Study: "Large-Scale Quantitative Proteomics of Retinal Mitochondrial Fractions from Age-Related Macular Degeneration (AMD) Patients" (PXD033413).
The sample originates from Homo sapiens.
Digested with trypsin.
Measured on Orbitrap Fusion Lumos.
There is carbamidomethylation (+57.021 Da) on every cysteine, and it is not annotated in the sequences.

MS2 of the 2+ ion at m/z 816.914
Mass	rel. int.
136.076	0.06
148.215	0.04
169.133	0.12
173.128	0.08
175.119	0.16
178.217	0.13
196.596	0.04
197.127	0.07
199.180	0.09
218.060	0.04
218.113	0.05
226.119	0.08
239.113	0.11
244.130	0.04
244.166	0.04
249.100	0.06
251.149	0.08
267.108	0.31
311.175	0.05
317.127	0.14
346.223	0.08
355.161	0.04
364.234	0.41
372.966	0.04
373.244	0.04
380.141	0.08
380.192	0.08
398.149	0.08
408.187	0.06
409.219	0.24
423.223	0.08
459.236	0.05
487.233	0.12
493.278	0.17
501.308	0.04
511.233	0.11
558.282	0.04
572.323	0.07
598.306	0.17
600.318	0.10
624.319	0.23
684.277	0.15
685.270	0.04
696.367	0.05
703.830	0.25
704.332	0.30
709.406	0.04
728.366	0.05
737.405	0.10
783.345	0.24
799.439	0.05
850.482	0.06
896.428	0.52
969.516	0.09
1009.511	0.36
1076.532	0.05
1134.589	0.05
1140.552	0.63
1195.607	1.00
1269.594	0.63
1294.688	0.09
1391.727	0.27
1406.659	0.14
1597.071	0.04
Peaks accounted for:
175.119 y1 +R
409.219 y3 +AY
684.277 y5 +CD
783.345 y6 +V
896.428 y7 +L
1009.511 y8 +I
1140.552 y9 +M
1269.594 y10 +E
1406.659 y11 +H
703.830 y11²⁺
364.234 b3 +LLH
493.278 b4 +E
624.319 b5 +M
737.405 b6 +I
850.482 b7 +L
346.223 b3-H2O
199.180 a2
709.406 a6
239.113 internal-HE-CO
249.100 internal-HE-H2O
251.149 internal-LH
267.108 internal-HE
380.141 internal-HEM-H2O
380.192 internal-LHE
398.149 internal-HEM
511.233 internal-LHEM
136.076 immonium Y
704.332 y11²⁺ 13C
Call: LLHEMILVCDAYR (0.99)
Modified residues: only the fixed ones; Molecular formula: C72H117N19O20S2; Explained intensity: 62%; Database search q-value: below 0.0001; From protein: Coatomer subunit beta (COPB1, P53618); Organism: Homo sapiens; Precursor neutral mass: 1631.813 Da; Residues whose order the peaks leave open: C9-D10, A11-Y12